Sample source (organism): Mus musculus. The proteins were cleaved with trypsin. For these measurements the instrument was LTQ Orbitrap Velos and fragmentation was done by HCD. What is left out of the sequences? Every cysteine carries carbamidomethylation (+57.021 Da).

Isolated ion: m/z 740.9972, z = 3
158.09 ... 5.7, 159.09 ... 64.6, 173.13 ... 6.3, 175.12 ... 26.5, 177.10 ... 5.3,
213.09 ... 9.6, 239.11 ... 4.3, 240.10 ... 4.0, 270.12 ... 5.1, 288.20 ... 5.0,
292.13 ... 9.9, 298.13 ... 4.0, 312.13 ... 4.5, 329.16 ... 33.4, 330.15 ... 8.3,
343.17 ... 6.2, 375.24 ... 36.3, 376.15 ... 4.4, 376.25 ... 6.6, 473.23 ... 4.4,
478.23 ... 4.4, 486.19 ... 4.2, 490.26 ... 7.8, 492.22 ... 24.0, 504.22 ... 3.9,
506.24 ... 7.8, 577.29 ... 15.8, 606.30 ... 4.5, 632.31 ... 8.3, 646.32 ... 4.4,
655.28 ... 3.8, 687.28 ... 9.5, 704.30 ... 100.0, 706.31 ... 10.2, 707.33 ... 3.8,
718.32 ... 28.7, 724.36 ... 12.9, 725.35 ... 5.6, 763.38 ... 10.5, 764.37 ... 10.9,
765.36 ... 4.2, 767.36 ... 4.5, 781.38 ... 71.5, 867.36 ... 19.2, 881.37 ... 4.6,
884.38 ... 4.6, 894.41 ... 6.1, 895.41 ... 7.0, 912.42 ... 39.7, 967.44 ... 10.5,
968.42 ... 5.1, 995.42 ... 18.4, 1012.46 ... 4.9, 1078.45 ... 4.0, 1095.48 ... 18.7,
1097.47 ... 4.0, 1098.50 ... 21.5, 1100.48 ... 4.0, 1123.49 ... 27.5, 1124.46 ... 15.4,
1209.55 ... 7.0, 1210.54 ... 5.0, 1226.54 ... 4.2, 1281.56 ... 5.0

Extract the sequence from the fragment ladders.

Precursor at m/z 740.9972 and 3+, hence neutral mass 2219.970 Da.

y series read C-terminus first; origin at water plus a proton (19.018):
y1 175.12: +156.10 = R
y2 288.20: +113.08 = L/I
y3 375.24: +87.04 = S
y4 490.26: +115.02 = D
y5 577.29: +87.03 = S
y6 724.36: +147.07 = F
y7 781.38: +57.02 = G
y8 912.42: +131.04 = M
y9 1098.50: +186.08 = W
Last y ion to whole peptide (MH+): 1122.48 = an open gap

The b series goes from the N-terminus, and its starting value is a proton (1.007):
b 329.16: +328.15 = an open gap
b 492.22: +163.06 = Y
b 704.30: +212.08 = tentatively D + P, order unknown
b 867.36: +163.06 = Y
b 995.42: +128.06 = Q
b 1123.49: +128.07 = Q

From these steps alone: [gap 328.15]Y[gap 212.08]YQQWMGFSDSLR. L stands for leucine or isoleucine, which have the same mass.

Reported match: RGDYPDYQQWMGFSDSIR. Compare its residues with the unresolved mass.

RGD weighs 328.150, for the gap of 328.15.
PD weighs 212.080, for the gap of 212.08.
The peptide's calculated mass is 2219.969 Da.

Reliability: 0.99
Identified fragments: b6+ at 704.30; y7+ at 781.38; imm W at 159.09; y8+ at 912.42; y3+ at 375.24; b3+ at 329.16; b9+ at 1123.49; y1+ at 175.12; b4+ at 492.22; y9+ at 1098.50; b7+ at 867.36; a9+ at 1095.48; b8+ at 995.42; y5+ at 577.29; y6+ at 724.36; y7-H2O+ at 763.38; internal-YQ at 292.13; internal-PD at 213.09; b6-NH3+ at 687.28; y4+ at 490.26; y8-H2O+ 13C at 895.41; y8-H2O+ at 894.41; y1-NH3+ at 158.09; y2+ at 288.20; b3-NH3+ at 312.13; internal-DYP at 376.15; y6-NH3+ at 707.33; b10++ at 655.28